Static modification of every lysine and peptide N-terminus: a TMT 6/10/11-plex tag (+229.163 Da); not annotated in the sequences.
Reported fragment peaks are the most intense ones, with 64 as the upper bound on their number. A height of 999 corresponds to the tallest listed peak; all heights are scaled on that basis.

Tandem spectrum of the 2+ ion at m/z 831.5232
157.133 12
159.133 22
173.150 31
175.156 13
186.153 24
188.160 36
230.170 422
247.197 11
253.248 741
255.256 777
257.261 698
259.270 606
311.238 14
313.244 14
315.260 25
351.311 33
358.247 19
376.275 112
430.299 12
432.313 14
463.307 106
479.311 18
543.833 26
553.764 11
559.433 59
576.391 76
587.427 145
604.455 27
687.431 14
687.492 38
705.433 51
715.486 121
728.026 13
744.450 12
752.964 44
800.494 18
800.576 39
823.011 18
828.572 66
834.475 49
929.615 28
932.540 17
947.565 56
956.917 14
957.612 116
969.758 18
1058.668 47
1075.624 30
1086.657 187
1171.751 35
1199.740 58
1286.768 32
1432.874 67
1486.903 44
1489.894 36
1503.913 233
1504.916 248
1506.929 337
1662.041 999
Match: KQIEELSK 0.99
Monoisotopic mass: 1661.0332 Da
Error: -0.8 ppm
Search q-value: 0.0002
Order taken from the database: none
Ions assigned: 230.17 (intact tag); 376.28 (y1); 463.31 (y2); 479.31 (b4^2); 543.83 (b5^2); 559.43 (a1); 576.39 (y3); 587.43 (b1); 687.49 (a2); 705.43 (y4); 715.49 (b2); 800.58 (a3); 823.01 (p-17^2); 828.57 (b3); 834.48 (y5); 929.62 (a4); 947.57 (y6); 957.61 (b4); 1075.62 (y7); 1086.66 (b5); 1171.75 (a6); 1199.74 (b6); 1286.77 (b7); 1662.04 (p)

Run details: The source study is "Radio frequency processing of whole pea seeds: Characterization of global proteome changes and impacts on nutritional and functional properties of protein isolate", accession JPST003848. Sample species: Lathyrus oleraceus subsp. oleraceus. Conditions of this sample: material: seed protein isolate. Enzyme: trypsin. Source instrument: Q Exactive.